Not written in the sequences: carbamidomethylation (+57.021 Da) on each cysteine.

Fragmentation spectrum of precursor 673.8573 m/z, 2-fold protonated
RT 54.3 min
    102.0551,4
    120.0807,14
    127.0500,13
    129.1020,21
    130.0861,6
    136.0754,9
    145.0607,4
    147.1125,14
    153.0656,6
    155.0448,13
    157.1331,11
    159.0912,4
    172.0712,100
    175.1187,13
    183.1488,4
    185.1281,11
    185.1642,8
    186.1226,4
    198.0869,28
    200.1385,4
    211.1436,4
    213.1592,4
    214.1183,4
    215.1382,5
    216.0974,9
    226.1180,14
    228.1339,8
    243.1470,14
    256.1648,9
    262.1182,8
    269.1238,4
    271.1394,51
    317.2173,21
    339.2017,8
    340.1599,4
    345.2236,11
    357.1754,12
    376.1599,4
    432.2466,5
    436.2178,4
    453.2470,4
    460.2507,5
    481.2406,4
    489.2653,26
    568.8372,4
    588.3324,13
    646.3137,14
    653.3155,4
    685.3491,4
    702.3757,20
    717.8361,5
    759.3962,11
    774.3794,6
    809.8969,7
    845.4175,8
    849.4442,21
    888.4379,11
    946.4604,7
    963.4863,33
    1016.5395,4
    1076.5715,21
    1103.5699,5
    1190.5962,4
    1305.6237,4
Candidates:
1) GNVLNFNVGDGLK [99%]
Modified residues: none | Chemical formula: C59H95N17O19 | Monoisotopic mass: 1345.6990 Da | Matched intensity: 61% | Backbone bonds with an ion: 10 of 12 | Protein's organism: Phaeodactylum tricornutum
Peaks accounted for: 172.0712 (b2), 271.1394 (b3), 963.4863 (y9), 489.2653 (y5), 1076.5715 (y10), 849.4442 (y8), 317.2173 (y3), 129.1020 (y1-H2O), 702.3757 (y7), 120.0807 (Imm-F), 147.1125 (y1), 243.1470 (a3), 155.0448 (b2-NH3), 588.3324 (y6), 185.1642 (internal VL-CO), 228.1339 (internal LN), 262.1182 (internal NF), 946.4604 (y9-NH3), 130.0861 (y1-NH3), 432.2466 (y4), 213.1592 (internal VL), 186.1226 (internal NV-CO), 376.1599 (internal NFN), 214.1183 (internal NV), 685.3491 (y7-NH3), 200.1385 (internal LN-CO), 481.2406 (b5-NH3)

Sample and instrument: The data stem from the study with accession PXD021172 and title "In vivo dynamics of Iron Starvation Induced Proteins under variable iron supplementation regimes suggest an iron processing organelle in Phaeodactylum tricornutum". Organism(s): Phaeodactylum tricornutum. Conditions of this sample: material: cells. enzyme=trypsin. Source instrument: Q Exactive Plus.